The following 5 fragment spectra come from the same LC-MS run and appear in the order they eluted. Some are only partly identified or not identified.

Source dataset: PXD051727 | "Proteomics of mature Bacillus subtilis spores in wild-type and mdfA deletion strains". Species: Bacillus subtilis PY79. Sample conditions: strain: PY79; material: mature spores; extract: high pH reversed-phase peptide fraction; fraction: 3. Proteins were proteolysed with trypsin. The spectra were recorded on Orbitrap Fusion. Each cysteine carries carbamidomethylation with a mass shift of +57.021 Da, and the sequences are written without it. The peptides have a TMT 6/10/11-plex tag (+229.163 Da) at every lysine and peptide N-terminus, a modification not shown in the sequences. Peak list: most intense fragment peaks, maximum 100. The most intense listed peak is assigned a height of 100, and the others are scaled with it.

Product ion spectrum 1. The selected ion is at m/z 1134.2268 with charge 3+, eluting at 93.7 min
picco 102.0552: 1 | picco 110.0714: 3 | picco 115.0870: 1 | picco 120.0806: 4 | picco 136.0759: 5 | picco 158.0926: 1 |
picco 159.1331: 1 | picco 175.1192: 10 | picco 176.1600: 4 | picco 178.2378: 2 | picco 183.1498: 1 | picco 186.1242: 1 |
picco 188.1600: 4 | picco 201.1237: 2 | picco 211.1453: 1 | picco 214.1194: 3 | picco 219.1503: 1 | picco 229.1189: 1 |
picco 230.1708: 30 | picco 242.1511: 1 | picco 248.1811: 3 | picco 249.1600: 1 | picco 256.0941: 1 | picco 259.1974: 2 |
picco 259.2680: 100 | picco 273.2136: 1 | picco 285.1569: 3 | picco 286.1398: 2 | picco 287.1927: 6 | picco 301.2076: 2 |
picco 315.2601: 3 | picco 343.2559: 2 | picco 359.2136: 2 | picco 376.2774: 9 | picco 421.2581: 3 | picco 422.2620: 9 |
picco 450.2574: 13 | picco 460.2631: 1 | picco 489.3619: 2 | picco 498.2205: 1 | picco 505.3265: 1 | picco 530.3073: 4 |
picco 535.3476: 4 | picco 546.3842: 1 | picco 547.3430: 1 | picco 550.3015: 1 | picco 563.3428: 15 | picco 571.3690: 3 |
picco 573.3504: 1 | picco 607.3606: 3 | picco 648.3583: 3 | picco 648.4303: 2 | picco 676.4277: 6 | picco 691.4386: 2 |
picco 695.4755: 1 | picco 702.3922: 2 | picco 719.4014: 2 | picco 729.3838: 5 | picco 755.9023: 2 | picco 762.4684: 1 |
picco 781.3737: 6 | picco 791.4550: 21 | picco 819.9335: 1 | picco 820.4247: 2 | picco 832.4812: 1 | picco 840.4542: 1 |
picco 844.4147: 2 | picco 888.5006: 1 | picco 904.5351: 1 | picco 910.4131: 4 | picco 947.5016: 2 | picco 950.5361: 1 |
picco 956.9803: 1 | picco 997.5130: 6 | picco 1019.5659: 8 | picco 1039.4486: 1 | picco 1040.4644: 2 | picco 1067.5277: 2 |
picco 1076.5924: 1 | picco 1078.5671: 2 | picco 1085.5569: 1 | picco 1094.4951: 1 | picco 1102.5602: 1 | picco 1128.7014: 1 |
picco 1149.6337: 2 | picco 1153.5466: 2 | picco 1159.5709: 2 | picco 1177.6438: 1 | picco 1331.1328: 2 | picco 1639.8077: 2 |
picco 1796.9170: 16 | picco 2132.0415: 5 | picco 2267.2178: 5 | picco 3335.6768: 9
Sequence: GYLIDLDGTM(ox)YN(deam)GTEKIEEACEFVR at M+2 (good, 85%); or GYLIDLDGTM(ox)YNGTEKIEEACEFVR at M+3 (speculative, 5%)
Matched intensity: 42% | Stretches of unproven order: M10-N12, G13-T14, E15-I17, A20-C21, F23-V24
What each peak is (first sequence): E immonium 102.0552, F immonium 120.0806, Y immonium 136.0759, y1-NH3 158.0926, y1 175.1192, intact tag 230.1708, a1 259.1974, int LDG 286.1398, b1 287.1927, y3 421.2581, a2 422.2620, b2 450.2574, a3 535.3476, y4 550.3015, b3 563.3428, a4 648.4303, b4 676.4277, y6 781.3737, b5 791.4550, y11^2 819.9335, b6 904.5351, y7 910.4131, b7 1019.5659, y8 1039.4486, b8 1076.5924, y17-NH3^2 1153.5466, b9 1177.6438, y13 1796.9170

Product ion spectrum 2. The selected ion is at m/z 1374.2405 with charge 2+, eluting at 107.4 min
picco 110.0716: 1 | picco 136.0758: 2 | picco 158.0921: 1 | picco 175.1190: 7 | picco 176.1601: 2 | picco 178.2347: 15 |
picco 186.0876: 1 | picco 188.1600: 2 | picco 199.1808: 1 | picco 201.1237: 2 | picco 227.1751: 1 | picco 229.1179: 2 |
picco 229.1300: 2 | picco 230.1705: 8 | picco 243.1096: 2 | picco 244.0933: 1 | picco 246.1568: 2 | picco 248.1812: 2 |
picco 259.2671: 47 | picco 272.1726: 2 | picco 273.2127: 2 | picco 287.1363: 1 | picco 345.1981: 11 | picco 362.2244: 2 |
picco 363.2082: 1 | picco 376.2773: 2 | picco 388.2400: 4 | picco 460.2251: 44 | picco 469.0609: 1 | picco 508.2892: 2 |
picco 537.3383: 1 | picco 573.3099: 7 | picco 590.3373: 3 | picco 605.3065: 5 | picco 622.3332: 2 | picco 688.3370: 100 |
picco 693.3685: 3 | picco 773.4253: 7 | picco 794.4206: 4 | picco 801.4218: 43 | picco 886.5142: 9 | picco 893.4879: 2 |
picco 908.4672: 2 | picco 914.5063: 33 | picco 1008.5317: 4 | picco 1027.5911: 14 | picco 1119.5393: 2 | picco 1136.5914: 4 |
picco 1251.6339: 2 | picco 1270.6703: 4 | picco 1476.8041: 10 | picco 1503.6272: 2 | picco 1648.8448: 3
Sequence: DDIDLLLAGDLLNQN(deam)VTANYVAR at M+1 (fair, 70%); or DDIDLLLAGDLLNQ(deam)NVTANYVAR at M+1 (speculative, 15%)
What each peak is (first sequence): Y immonium 136.0758, y1-NH3 158.0921, y1 175.1190, int AN 186.0876, int LL-CO 199.1808, int VT 201.1237, int LL 227.1751, int DI 229.1179, y2-NH3 229.1300, intact tag 230.1705, int NQ 243.1096, int QN(deam) 244.0933, y2 246.1568, int TAN 287.1363, b1 345.1981, b2 460.2251, y4 508.2892, b3 573.3099, y5-NH3 605.3065, y5 622.3332, b4 688.3370, y6 693.3685, a5 773.4253, y7 794.4206, b5 801.4218, a6 886.5142, y8 893.4879, y17-NH3^2 908.4672, b6 914.5063, b7 1027.5911, y10-NH3 1119.5393, b10 1270.6703, y15 1648.8448

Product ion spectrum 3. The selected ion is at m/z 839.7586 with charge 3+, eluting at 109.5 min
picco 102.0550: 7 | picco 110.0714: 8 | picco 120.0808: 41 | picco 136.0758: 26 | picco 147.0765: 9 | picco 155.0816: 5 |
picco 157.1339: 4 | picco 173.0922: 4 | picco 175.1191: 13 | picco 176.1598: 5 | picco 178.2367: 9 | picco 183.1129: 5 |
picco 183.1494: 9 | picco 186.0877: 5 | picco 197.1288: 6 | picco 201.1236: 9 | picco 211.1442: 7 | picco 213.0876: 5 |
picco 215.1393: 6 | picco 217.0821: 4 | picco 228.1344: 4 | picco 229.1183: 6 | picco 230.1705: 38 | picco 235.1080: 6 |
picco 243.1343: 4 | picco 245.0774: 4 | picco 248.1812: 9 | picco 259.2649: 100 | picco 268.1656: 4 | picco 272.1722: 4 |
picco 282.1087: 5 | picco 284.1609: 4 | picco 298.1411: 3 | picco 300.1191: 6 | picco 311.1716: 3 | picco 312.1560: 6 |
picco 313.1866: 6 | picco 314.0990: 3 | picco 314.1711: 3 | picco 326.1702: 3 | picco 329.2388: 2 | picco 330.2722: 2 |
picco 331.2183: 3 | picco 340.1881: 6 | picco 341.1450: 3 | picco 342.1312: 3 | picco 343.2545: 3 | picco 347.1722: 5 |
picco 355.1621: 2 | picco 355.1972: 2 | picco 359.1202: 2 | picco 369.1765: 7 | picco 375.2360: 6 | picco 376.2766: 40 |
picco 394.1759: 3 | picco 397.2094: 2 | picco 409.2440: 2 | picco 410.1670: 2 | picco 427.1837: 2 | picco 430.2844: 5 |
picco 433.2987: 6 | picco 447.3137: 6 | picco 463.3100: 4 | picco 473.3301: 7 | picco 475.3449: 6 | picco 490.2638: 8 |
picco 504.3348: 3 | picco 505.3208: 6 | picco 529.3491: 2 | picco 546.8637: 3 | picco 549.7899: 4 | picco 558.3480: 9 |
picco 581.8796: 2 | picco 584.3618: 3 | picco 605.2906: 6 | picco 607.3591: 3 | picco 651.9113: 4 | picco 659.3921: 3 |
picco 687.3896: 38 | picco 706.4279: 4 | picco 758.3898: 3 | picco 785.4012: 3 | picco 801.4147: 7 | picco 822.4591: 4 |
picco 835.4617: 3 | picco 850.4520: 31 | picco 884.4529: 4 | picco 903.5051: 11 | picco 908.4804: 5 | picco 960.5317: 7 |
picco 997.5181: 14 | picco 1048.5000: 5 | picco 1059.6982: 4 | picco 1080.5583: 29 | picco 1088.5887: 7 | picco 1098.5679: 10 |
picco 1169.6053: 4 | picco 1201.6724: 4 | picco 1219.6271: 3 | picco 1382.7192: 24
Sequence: TVQEYFTVNALESTILDTDQ at M+1 (good, 90%)
Matched intensity: 37% | Stretches of unproven order: V8-A10, L11-D19
What each peak is: E immonium 102.0550, F immonium 120.0808, Y immonium 136.0758, y1 147.0765, intact tag 230.1705, y2-NH3 245.0774, int ALE 314.1711, b1 331.2183, b2 430.2844, b3 558.3480, a4 659.3921, b4 687.3896, a5 822.4591, b5 850.4520, b6 997.5181, b7-H2O 1080.5583, b7 1098.5679, b10 1382.7192

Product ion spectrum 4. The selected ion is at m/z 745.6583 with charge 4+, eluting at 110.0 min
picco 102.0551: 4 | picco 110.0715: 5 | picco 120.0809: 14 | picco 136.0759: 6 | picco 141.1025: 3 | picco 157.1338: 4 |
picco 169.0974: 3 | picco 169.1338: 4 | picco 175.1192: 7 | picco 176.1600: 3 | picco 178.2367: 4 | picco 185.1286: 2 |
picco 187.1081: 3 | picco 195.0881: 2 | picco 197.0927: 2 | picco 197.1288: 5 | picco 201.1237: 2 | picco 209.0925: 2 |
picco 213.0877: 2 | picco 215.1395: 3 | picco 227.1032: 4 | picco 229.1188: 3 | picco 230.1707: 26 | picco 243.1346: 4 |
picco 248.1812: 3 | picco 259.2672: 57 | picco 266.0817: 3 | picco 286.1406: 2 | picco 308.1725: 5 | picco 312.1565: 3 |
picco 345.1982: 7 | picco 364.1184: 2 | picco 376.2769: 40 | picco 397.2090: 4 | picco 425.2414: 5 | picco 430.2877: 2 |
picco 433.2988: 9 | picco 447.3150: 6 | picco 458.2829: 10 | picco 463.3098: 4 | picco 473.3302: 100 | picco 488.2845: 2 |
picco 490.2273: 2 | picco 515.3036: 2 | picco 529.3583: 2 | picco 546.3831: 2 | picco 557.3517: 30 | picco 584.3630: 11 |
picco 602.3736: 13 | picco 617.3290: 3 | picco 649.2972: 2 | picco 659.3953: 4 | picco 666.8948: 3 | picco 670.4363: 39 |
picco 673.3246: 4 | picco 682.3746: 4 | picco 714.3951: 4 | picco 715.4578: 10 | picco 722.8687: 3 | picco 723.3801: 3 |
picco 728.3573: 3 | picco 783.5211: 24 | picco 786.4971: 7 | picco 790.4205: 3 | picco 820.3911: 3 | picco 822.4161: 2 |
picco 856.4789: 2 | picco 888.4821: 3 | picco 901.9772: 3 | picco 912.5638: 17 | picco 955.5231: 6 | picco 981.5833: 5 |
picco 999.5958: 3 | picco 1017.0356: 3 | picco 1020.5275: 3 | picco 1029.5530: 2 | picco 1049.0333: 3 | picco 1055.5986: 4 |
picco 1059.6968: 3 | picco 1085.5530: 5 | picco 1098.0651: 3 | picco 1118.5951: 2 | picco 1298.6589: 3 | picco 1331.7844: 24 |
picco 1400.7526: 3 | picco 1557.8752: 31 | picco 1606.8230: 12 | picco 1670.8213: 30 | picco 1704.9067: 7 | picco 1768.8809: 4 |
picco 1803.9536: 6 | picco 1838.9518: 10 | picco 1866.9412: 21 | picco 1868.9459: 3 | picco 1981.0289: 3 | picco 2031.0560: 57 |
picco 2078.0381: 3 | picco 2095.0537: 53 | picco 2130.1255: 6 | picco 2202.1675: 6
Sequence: DLVILESM(ox)EFPEPVIDVAIEPK with a sodium ion in place of a proton (+21.982 Da); the site is not settled (good, 90%)
What each peak is: E immonium 102.0551, F immonium 120.0809, int AI-CO 157.1338, int PV-CO 169.1338, int AI 185.1286, int PV 197.1288, int ID-CO 201.1237, int EP-H2O 209.0925, int LE-CO 215.1395, int EP 227.1032, int ID 229.1188, intact tag 230.1707, int LE 243.1346, int DVA 286.1406, b1 345.1982, int ESM(ox) 364.1184, y1 376.2769, int PVID 425.2414, a2 430.2877, b2 458.2829, y2 473.3302, a3 529.3583, b3 557.3517, y3-H2O 584.3630, y3 602.3736, b4 670.4363, y4 715.4578, b5 783.5211, y5 786.4971, b6 912.5638, b7-H2O 981.5833, b7 999.5958, y12 1557.8752, b12-CH4SO 1606.8230, b12 1670.8213, a14 1838.9518, b14 1866.9412, y15 1981.0289, b16-CH4SO 2031.0560, b16 2095.0537, b17-CH4SO 2130.1255

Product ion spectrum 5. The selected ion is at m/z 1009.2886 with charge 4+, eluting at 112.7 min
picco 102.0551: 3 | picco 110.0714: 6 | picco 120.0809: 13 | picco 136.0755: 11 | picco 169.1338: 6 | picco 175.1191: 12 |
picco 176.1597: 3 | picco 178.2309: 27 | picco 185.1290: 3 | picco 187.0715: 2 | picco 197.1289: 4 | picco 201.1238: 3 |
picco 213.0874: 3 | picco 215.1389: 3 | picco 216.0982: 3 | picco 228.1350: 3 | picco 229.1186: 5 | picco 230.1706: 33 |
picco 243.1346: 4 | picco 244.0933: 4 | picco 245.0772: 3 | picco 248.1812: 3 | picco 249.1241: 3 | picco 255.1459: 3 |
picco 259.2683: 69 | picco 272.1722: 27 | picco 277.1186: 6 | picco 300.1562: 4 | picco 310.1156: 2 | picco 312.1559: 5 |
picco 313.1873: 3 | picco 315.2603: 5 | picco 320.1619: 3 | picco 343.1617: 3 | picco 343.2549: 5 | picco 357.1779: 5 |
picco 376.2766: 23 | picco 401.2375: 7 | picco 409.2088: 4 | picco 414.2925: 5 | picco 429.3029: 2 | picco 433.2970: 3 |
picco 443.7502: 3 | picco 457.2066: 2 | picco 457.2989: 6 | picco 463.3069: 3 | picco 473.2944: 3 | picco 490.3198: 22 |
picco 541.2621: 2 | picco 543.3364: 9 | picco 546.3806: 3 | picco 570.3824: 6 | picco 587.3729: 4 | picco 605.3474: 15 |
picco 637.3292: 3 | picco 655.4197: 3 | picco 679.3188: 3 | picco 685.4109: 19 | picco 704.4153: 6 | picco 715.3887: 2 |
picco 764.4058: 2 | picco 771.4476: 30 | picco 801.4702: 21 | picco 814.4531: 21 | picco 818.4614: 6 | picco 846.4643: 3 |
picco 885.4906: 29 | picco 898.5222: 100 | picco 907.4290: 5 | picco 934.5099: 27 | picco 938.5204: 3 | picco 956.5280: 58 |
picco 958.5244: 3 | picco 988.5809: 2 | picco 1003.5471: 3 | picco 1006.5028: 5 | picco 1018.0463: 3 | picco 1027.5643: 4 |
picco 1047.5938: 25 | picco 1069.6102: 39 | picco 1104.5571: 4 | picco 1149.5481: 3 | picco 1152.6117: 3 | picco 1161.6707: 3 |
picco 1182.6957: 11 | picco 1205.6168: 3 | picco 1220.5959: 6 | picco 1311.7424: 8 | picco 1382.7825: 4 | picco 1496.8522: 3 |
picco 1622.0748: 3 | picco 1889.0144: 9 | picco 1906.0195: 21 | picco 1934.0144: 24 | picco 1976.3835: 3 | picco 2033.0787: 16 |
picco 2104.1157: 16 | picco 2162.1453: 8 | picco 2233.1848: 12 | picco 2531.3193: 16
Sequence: GGIIDEAALLEALEN(deam)GHVAGAALDVFEVEPPVDNK at M+2 (good, 90%)
Matched intensity: 60% | Stretches of unproven order: G1-I3, L13-H17, G20-D24, V25-V28
What each peak is: E immonium 102.0551, H immonium 110.0714, F immonium 120.0809, int PV-CO 169.1338, int AL 185.1290, int PV 197.1289, int ID-CO 201.1238, int LE-CO 215.1389, int VAG 228.1350, int ID 229.1186, intact tag 230.1706, int LE 243.1346, int DE 245.0772, int FE-CO 249.1241, int FE 277.1186, int ALD 300.1562, int N(deam)GH 310.1156, int PVD 312.1559, int GAAL 313.1873, y1 376.2766, y5^2 401.2375, int PPVD 409.2088, a3 429.3029, b3 457.2989, y2-NH3 473.2944, y2 490.3198, b4 570.3824, y3 605.3474, b5 685.4109, y4 704.4153, y5 801.4702, b6 814.4531, b7 885.4906, y6 898.5222, b8-H2O 938.5204, b8 956.5280, y7 1027.5643, b9 1069.6102, b10 1182.6957, b11 1311.7424, b12 1382.7825, a17 1906.0195, b17 1934.0144, b18 2033.0787, b19 2104.1157, b24 2531.3193